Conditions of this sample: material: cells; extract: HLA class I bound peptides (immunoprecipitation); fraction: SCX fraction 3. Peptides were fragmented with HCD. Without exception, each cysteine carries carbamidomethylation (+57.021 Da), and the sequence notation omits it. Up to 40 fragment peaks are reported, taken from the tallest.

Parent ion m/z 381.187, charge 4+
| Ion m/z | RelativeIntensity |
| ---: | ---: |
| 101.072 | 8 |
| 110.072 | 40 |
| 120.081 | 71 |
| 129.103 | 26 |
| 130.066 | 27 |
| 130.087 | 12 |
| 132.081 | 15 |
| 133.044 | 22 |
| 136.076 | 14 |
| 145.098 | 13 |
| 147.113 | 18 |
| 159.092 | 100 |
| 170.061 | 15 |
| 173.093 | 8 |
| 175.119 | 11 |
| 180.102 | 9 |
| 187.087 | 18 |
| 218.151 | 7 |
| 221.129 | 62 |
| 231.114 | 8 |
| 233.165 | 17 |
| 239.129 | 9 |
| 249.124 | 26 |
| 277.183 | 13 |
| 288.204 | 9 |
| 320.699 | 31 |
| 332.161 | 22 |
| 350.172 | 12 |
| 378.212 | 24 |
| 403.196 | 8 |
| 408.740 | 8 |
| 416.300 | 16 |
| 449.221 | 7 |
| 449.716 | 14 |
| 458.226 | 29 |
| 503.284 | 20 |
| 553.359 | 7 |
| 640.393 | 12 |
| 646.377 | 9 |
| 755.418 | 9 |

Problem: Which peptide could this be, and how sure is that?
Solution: TFTAWCN(+0.98)SHLRK
Probability correct: 0.99
Other candidates: -

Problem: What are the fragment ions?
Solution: imm H = 110.072; imm F = 120.081; y1-H2O+ = 129.103; y1-NH3+ = 130.087; imm C(cam) = 133.044; int TA-CO = 145.098; y1+ = 147.113; imm W = 159.092; int TA = 173.093; a2+ = 221.129; b2-H2O+ = 231.114; b2+ = 249.124; y4++ = 277.183; y5++ = 320.699; b3-H2O+ = 332.161; b3+ = 350.172; y6++ = 378.212; b4-H2O+ = 403.196; y3+ = 416.300; y7-H2O++ = 449.221; y7-NH3++ = 449.716; y7++ = 458.226; y4+ = 553.359; y5+ = 640.393; y6+ = 755.418

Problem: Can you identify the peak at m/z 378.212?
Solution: It is y6++ at m/z 378.212: the last 6 residues (NSHLRK), charge 2+.

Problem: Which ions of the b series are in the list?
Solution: b2 and b3.

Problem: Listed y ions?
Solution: y1, y3, y4, y5, y6 and y7.